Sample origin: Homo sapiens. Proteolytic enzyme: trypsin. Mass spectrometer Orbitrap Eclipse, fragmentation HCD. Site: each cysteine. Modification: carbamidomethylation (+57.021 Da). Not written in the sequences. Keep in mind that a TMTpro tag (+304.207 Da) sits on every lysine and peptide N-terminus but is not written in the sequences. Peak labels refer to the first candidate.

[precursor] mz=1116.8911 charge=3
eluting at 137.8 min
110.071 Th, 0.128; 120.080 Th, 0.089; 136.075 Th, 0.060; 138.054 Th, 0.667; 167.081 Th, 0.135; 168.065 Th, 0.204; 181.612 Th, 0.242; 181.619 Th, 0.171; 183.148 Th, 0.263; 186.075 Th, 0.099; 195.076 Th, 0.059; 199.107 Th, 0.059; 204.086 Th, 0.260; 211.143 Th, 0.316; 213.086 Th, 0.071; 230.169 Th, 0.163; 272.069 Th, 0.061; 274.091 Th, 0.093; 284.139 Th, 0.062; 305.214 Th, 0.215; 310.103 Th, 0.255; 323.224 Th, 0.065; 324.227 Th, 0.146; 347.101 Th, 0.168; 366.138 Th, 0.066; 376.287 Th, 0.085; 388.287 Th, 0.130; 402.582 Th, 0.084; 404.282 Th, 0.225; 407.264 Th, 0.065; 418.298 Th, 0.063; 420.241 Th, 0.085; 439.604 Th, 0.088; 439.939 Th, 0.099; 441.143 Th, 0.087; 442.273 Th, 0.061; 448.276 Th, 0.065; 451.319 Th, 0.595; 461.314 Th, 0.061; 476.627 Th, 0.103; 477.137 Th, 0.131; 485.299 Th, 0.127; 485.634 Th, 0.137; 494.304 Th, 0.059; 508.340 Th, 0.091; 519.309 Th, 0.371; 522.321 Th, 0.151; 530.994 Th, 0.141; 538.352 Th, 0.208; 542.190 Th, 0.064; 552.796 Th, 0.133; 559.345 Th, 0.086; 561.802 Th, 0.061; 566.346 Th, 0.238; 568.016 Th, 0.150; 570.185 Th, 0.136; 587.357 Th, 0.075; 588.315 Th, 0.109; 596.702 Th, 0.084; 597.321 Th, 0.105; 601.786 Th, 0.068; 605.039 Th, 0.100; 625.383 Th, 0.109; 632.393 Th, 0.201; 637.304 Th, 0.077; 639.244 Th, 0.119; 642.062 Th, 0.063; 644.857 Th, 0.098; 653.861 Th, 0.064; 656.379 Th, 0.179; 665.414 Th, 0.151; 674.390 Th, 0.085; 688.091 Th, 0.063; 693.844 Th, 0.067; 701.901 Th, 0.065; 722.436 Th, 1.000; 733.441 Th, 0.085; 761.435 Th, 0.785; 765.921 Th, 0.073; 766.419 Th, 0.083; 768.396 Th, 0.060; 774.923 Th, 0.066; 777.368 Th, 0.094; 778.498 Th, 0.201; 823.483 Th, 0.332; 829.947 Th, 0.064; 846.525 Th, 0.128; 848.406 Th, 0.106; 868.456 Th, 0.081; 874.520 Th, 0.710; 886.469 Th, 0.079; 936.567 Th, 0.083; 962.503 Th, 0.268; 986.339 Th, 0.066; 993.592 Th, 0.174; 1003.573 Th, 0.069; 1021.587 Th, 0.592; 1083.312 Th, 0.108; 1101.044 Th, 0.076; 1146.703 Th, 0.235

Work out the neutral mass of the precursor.
Computed: 3347.651 Da. Method: (m/z − 1.00728) × 3.

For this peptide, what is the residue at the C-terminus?
Lysine, i.e. K.

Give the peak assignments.
722.436 y4 | 761.435 b4 | 874.520 b5 | 451.319 y1 | 1021.587 b6 | 519.309 b2 | 823.483 y5 | 1146.703 y8 | 404.282 b1 | 305.214 cleaved tag | 538.352 y2 | 632.393 b3 | 993.592 a6 | 347.101 internal-CAD | 324.227 internal-PLL | 477.137 internal-PS[+79.9663]PD | 846.525 a5 | 625.383 y3 | 120.080 F immonium | 733.441 a4 | 376.287 a1 | 936.567 y6 | 1003.573 b6-H2O

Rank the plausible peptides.
- VDLELFPS[+79.9663]PDMECADVPLLTPSSK, 99%

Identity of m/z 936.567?
m/z 936.567 represents y6, namely the last 6 residues (LTPSSK), charge 1+.

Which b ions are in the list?
b1, b2, b3, b4, b5 and b6.

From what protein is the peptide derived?
Protein C-ets-1 (ETS1, P14921), residues 19 to 42.

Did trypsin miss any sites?
None were missed.